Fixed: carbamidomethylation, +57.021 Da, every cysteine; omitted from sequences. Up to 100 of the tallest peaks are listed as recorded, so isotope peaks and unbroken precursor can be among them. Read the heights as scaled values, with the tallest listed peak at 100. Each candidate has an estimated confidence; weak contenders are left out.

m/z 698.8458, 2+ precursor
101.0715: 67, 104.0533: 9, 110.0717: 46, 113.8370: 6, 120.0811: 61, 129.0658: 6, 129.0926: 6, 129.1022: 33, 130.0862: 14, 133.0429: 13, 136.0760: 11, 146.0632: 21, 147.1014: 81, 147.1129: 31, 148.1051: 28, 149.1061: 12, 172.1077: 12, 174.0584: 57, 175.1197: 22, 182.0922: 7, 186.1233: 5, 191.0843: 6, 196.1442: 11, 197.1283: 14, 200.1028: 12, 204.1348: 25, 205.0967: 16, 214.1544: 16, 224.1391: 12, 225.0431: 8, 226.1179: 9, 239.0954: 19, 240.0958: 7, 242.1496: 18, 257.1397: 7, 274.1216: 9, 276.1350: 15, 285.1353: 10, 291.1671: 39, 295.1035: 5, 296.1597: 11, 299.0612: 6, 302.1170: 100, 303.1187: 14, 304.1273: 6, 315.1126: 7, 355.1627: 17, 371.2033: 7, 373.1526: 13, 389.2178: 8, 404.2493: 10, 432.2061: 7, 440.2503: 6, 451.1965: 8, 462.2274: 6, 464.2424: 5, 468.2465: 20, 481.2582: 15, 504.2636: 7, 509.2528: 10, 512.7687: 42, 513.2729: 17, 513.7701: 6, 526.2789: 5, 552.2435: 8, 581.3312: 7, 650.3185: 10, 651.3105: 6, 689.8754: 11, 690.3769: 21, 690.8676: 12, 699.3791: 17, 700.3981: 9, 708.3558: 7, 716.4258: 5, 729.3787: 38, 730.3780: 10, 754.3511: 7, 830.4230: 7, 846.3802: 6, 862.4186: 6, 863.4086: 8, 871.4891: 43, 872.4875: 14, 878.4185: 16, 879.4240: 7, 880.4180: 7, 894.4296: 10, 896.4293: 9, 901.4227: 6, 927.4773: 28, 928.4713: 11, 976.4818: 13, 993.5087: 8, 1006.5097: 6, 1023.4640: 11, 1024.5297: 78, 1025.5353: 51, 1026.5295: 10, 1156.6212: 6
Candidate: (ac)-MQAPPTPQELDK
Confidence in the match: confident
Elemental formula: C60H97N15O21S | Calculated monoisotopic mass: 1395.6704 Da | Precursor error: +4.7 ppm | Share of listed intensity explained: 43% | Cleavages seen: 8 of 11 | Protein match: SAP domain-containing protein (CHLRE_11g467576v5, A0A2K3D7C1) | Observed mass: 1395.677 Da
Explained peaks: 302.12 = b2, 1024.53 = y9, 101.07 = imm. Q, 174.06 = b1, 1025.54 = y9 isotope, 512.77 = y9^2, 729.38 = y6, 129.10 = y1-H2O, 147.11 = y1, 927.48 = y8, 146.06 = a1, 468.25 = int(PQEL), 355.16 = int(PQE), 513.27 = y9^2 isotope, 130.09 = y1-NH3, 303.12 = b2 isotope, 373.15 = b3, 296.16 = int(PPT), 1026.53 = y9 2nd isotope, 650.32 = int(PPTPQE), 730.38 = y6 isotope, 104.05 = imm. M, 274.12 = a2, 830.42 = y7, 504.26 = y4, 513.77 = y9^2 2nd isotope, 464.24 = y8^2
Looks chimeric with: QLFHPEQLISGK [z=2] - 204.13 = y2, 242.15 = b2, 291.17 = y3, 389.22 = b3, 404.25 = y4, 526.28 = b4, 871.49 = y8, 993.51 = b8

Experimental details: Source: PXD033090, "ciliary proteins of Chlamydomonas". Taxonomy: Chlamydomonas reinhardtii. Sample details: strain: 21gr (CC-1690, mt+); genotype: wild type; material: cilia. The digesting enzyme was trypsin. MS instrument: Q Exactive HF | fragmentation: HCD.